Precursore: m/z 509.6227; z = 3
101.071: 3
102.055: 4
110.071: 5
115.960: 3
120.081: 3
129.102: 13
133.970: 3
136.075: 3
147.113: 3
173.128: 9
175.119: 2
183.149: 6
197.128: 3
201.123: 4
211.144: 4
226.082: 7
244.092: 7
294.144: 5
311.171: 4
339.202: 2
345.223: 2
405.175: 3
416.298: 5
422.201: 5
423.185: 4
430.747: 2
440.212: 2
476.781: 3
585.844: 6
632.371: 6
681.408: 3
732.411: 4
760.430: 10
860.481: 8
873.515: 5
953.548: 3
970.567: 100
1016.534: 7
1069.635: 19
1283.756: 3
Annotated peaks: 147.113 is y_1+ +K, 416.298 is y_3+ +LR, 632.371 is y_5+ +TD, 760.430 is y_6+ +Q, 873.515 is y_7+ +L, 970.567 is y_8+ +P, 1069.635 is y_9+ +V, 585.844 is y_10++ +T, 1283.756 is y_11+ +I, 244.092 is b_2+ +EN, 129.102 is y_1-H2O+, 953.548 is y_8-NH3+, 476.781 is y_8-H2O++, 226.082 is b_2-H2O+, 440.212 is b_4-H2O+, 102.055 is a_1+, 173.128 is int(TV-CO), 183.149 is int(PL-CO), 197.128 is int(VP), 201.123 is int(TV), 211.144 is int(PL), 339.202 is int(PLQ), 101.071 is immonium Q
Call: ENITVPLQTDLRK
Confidence: 99%
Elemental formula: C66H115N19O22 | Theoretical neutral mass: 1525.8464 Da | Mass error: -0.1 ppm | Explained intensity: 78% | Neutral mass: 1525.846 Da | Order taken from the database: E1-N2, T9-D10, L11-R12

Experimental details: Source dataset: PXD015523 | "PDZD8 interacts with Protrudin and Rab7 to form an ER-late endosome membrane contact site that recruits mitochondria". The sample was prepared from Homo sapiens. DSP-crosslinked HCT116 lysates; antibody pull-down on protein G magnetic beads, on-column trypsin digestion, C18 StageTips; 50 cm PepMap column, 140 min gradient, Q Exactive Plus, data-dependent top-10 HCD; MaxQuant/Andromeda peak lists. Experimental condition: strain: HCT116; material: cells; treatment: DSP crosslinking; extract: immunoprecipitation, on-bead tryptic digest. Protease used: trypsin. The data come from Q Exactive Plus. Note that fragments of known charge are reported as if singly charged.